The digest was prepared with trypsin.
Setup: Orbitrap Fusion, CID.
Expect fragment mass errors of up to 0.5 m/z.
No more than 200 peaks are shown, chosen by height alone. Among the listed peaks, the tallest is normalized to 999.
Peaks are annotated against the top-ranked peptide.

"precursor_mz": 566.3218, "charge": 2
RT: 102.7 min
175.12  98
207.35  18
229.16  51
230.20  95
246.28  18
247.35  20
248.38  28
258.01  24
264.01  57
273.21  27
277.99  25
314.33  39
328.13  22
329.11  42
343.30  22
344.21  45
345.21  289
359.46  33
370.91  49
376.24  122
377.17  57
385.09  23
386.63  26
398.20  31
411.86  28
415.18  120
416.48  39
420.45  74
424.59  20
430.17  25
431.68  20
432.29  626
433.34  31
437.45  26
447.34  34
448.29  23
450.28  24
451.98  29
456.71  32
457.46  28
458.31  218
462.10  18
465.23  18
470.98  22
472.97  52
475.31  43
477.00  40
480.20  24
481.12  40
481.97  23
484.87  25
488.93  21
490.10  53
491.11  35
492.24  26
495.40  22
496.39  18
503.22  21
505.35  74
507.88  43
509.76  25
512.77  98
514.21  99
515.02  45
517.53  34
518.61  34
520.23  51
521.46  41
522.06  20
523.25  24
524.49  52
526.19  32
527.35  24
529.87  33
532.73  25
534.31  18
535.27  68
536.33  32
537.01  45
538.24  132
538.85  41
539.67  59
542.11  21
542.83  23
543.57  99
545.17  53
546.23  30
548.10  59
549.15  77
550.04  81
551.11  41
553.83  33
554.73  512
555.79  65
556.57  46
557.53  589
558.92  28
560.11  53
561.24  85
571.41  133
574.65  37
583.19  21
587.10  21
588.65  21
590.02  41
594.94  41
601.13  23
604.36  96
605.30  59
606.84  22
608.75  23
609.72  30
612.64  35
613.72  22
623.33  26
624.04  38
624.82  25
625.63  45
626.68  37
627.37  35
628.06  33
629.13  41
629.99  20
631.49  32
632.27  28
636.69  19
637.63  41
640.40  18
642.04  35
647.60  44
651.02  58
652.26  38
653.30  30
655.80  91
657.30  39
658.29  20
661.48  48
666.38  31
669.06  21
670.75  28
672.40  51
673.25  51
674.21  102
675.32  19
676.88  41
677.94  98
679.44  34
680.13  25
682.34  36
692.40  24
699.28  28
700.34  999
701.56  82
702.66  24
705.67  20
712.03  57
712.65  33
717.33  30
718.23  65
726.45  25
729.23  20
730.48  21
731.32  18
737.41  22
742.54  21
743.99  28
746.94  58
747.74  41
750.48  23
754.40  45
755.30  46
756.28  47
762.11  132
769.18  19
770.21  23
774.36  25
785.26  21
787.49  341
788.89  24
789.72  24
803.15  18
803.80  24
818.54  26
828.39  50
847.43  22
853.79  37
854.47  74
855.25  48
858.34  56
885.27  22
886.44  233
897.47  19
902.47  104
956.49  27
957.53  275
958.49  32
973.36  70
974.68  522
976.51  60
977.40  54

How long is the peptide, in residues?
Residue count: 7.

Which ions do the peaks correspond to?
175.12 y1 +R | 432.29 y3 +WA | 561.24 y4 +E | 787.49 y6 +LI | 345.21 b1 +[TMT6plex]-D | 458.31 b2 +L | 571.41 b3 +I | 700.34 b4 +E | 886.44 b5 +W | 957.53 b6 +A | 415.18 y3-NH3 | 557.53 parent-H2O++ | 433.34 y3 13C | 958.49 b6 13C

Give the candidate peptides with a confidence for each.
  [TMT6plex]-DLIEWAR (prob. 0.99)

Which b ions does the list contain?
b1, b2, b3, b4, b5 and b6.